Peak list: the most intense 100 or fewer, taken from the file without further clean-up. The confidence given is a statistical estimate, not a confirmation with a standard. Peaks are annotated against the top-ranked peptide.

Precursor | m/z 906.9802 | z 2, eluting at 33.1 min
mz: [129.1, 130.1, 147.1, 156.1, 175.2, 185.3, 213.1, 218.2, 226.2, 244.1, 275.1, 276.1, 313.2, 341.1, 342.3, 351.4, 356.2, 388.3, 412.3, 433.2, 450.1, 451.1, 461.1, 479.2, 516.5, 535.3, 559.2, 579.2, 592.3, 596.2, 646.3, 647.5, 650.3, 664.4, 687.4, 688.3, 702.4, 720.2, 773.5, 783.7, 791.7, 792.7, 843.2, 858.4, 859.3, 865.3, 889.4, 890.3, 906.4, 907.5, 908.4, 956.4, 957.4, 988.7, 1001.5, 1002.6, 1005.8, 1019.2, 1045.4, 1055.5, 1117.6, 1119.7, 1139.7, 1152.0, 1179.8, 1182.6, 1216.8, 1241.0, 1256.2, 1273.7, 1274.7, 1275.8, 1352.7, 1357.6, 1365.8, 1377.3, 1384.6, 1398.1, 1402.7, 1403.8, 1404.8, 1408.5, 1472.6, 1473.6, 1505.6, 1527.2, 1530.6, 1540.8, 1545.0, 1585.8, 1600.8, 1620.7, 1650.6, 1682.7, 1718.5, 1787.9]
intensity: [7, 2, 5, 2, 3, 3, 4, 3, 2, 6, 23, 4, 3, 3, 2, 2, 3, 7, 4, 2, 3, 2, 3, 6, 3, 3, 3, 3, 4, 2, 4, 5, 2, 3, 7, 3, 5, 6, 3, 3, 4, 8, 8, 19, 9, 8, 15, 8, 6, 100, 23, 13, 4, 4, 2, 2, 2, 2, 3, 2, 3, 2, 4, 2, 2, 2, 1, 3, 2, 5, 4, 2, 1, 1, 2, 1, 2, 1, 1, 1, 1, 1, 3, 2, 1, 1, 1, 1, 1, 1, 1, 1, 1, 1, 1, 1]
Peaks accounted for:
147.1	y1 +K
244.1	y2 +P
792.7	y7
889.4	y8 +P
988.7	y9 +V
1117.6	y10 +E
1216.8	y11 +V
1273.7	y12 +G
1472.6	y14 +AQ
1600.8	y15 +Q
213.1	b2 +VL
341.1	b3 +Q
412.3	b4 +A
129.1	y1-18
226.2	y2-18
687.4	y6-18
1384.6	y13-17
579.2	b6-18
185.3	a2
313.2	a3
890.3	y8 13C
1274.7	y12 13C
1473.6	y14 13C
Possible identities: {"VLQAQGVEVPSKDSMPK": "99%"}
Modified residues: none
Molecular formula: C78H133N21O26S
Precursor mass error: +0.4 ppm
Intensity explained: 22%
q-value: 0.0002
Source protein: Eukaryotic translation initiation factor 5B (eif5b.L, A0A1L8HGS4)
Position in protein: 408-424
Order taken from the database: V1-L2, S11-M15

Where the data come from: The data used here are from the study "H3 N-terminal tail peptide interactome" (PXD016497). organism=Xenopus laevis. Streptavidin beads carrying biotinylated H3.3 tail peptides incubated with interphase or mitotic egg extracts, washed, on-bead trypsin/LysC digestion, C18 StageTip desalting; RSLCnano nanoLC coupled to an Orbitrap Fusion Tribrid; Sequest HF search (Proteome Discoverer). Protease for the digest: trypsin. Fragmented using HCD. Fragment masses are of low resolution, good to about 0.5 m/z.